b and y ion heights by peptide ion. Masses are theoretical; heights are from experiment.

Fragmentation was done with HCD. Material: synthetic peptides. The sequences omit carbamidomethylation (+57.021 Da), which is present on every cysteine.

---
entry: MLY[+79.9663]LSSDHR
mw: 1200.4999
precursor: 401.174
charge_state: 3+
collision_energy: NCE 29
x: [312.18,601.27,175.12,714.35,488.16,514.24,301.14,479.19,535.74,427.20,957.38,156.59,245.13,357.68,257.62,214.11]
i: [100,68,44,35,28,20,19,19,18,11,10,9,9,9,8,4]
label: ["y2","y5","y1","y6","b3","y4","y5++","y7++","y8++","y3","y7","y2++","b2","y6++","y4++","y3++"]

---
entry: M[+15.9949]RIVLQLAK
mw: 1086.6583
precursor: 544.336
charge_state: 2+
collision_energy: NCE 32
x: [757.44,147.11,218.15,379.22,629.38,870.52,941.56,516.30,331.23,435.77,315.19,572.38,784.53,459.29,671.45,304.14,417.23,258.65,471.28]
i: [100,84,78,46,44,41,36,31,26,18,13,8,7,6,5,4,3,2,2]
label: ["b6","y1","y2","b6++","b5","b7","b8","b4","y3","b7++","b5++","y5","y7","y4","y6","b2","b3","b4++","b8++"]

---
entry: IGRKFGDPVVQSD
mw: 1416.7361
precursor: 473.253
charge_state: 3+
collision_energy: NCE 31
x: [485.78,221.08,535.31,134.04,387.72,599.34,774.43,436.24,970.55,349.14,642.86,602.38,871.48,1069.62,171.11,327.21,644.33,659.40]
i: [100,65,62,43,19,19,19,11,5,3,3,2,2,2,1,1,1,1]
label: ["b9++","y2","b10++","y1","b7++","b11++","b7","b8++","b9","y3","b12++","b5","b8","b10","b2","b3","y6","b6"]

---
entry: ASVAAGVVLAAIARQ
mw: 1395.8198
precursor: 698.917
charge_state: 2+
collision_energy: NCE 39
x: [997.62,841.53,742.46,1068.65,629.37,258.14,558.34,1139.69,940.59,329.18,374.21,487.30,147.08,159.08,303.18,457.24,556.31,400.22,655.38,1238.76]
i: [100,98,70,58,54,45,34,34,30,26,18,17,13,13,10,8,6,4,1,1]
label: ["y10","y8","y7","y11","y6","b3","y5","y12","y9","b4","y3","y4","y1","b2","y2","b6","b7","b5","b8","y13"]

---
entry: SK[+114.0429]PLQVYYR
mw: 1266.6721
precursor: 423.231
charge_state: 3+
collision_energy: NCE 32
x: [501.25,600.31,175.12,338.18,330.18,728.37,540.31,270.66,841.46,214.12,251.13,427.23,938.51]
i: [100,94,41,35,27,23,21,5,5,4,4,4,2]
label: ["y3","y4","y1","y2","b2","y5","b4","b4++","y6","b3++","y3++","b3","y7"]

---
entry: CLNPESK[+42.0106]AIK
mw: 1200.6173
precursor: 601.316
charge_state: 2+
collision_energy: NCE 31
x: [814.47,928.51,274.12,388.16,407.74,588.37,147.11,717.41,501.34,1041.59,331.23,260.20,464.76]
i: [100,53,41,26,13,12,11,5,4,4,3,2,1]
label: ["y7","y8","b2","b3","y7++","y5","y1","y6","y4","y9","y3","y2","y8++"]

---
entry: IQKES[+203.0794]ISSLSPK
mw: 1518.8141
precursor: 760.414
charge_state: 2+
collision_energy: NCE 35
x: [244.17,242.15,618.35,331.20,499.29,531.31,731.43,147.11]
i: [100,64,50,43,25,18,18,10]
label: ["y2","b2","y6","y3","b4","y5","y7","y1"]

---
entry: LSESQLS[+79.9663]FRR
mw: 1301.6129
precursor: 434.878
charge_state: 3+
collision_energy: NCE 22
x: [595.27,201.12,551.76,487.23,175.12,239.65,645.29]
i: [100,47,36,17,8,3,3]
label: ["y9++","b2","y8++","y7++","y1","y3++","y4"]

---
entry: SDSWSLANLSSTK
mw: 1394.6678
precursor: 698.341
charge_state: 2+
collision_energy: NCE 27
x: [920.50,720.39,833.47,649.35,422.22,290.10,203.07,335.19,1106.58,535.31,553.80,1193.62,563.21,476.18,248.16,147.11,597.31,676.29,974.46,747.33,1061.49]
i: [100,74,44,33,25,23,22,16,13,10,8,8,7,6,5,4,4,3,3,2,1]
label: ["y9","y7","y8","y6","y4","b3","b2","y3","y10","y5","y10++","y11","b5","b4","y2","y1","y11++","b6","b9","b7","b10"]

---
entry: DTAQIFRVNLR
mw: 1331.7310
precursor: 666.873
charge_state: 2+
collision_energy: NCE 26
x: [609.36,175.12,416.18,1158.63,501.31,529.26,217.08,288.20,402.25,558.84,832.43,1045.54]
i: [100,10,6,5,3,3,2,2,2,2,2,2]
label: ["y10++","y1","b4","b10","y4","b5","b2","y2","y3","y9++","b7","b9"]

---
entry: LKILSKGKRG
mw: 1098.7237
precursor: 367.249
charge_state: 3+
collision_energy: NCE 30
x: [429.78,632.38,493.83,373.24,417.26,745.47,316.70,545.35,242.19,273.18,858.55,355.27,209.13,360.24,232.14]
i: [100,84,79,59,57,49,35,23,16,11,11,10,6,4,3]
label: ["y8++","y6","y9++","y7++","y4","y7","y6++","y5","b2","y5++","y8","b3","y4++","y3","y2"]

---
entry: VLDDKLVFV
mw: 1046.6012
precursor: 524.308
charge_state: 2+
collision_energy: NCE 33
x: [571.31,684.39,265.15,213.16,783.46,835.46,118.09,948.54,930.53,443.21,720.43,328.19,605.40,477.31]
i: [100,78,61,47,44,42,30,17,12,8,8,6,5,1]
label: ["b5","b6","y2","b2","b7","y7","y1","y8","b8","b4","y6","b3","y5","y4"]

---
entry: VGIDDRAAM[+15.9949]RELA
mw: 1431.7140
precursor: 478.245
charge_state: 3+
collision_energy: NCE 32
x: [667.33,582.28,524.76,638.82,157.10,467.25,203.14,551.28]
i: [100,26,24,21,8,7,1,1]
label: ["y12++","y10++","y9++","y11++","b2","y8++","y2","b10++"]